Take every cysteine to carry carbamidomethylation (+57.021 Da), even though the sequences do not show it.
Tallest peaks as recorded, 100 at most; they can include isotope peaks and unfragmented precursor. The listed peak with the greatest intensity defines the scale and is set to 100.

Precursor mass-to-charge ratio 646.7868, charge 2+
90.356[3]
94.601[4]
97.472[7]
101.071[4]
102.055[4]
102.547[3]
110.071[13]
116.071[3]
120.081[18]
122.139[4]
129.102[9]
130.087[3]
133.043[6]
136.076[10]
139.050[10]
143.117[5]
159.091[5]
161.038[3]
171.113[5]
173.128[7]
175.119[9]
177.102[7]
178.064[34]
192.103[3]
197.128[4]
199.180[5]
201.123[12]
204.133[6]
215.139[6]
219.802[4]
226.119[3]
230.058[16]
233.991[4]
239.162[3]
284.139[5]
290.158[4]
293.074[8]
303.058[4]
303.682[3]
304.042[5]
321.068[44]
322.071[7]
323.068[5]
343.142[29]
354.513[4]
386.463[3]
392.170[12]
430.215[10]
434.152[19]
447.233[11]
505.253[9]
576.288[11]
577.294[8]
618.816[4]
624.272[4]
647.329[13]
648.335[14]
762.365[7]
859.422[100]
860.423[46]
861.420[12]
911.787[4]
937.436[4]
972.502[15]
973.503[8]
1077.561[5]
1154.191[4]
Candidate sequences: {"CCLPWALGCR": "99%"}
Modifications: only the fixed ones; Formula: C54H85N17O14S3; Calculated monoisotopic mass: 1291.5624 Da; Precursor mass error: -2.6 ppm; Intensity explained: 52%; Neutral mass: 1291.559 Da
Fragment annotation: 133.043: a1; 143.117: int. LG-CO; 159.091: immonium W; 171.113: int. LG; 175.119: y1; 284.139: int. PW; 293.074: a2; 303.058: b2-H2O; 321.068: b2; 322.071: b2 M+1; 392.170: y3; 430.215: y7²⁺; 434.152: b3; 505.253: y4; 576.288: y5; 577.294: y5 M+1; 762.365: y6; 859.422: y7; 860.423: y7 M+1; 861.420: y7 M+2; 972.502: y8; 973.503: y8 M+1

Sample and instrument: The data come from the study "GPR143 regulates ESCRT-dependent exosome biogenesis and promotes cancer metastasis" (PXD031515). Taxonomy: Homo sapiens. Mass spectrometer: Q Exactive.